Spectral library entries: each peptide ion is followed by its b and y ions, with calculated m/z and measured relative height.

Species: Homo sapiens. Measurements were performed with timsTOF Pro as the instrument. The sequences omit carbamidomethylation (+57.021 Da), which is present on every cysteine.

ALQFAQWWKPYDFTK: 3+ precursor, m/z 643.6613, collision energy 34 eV
395.2289 100 y3
510.2558 40 y4
699.8457 68 y10^2
735.3643 65 y11^2
770.3719 76 y6
808.8984 90 y12^2
872.9277 40 y13^2
898.4669 53 y7
1084.5463 36 y8

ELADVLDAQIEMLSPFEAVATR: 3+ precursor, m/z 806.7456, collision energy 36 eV
446.2722 42 y4
489.2562 27 y9^2
517.3093 20 y5
528.2664 20 b5
641.3505 23 b6
646.3519 30 y6
793.4203 27 y7
796.4111 38 y14^2
827.4146 30 b8
890.4730 100 y8
955.4731 13 b9
977.5051 15 y9
1068.5571 23 b10
1090.5891 17 y10
1197.5997 10 b11
1328.6403 22 b12

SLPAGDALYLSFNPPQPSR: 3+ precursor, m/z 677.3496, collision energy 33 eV
341.1876 100 y6^2
359.2037 47 y3
584.3151 56 y5
681.3679 83 y6
795.4108 80 y7
888.4462 36 b9
942.4792 28 y8
1088.5623 37 b11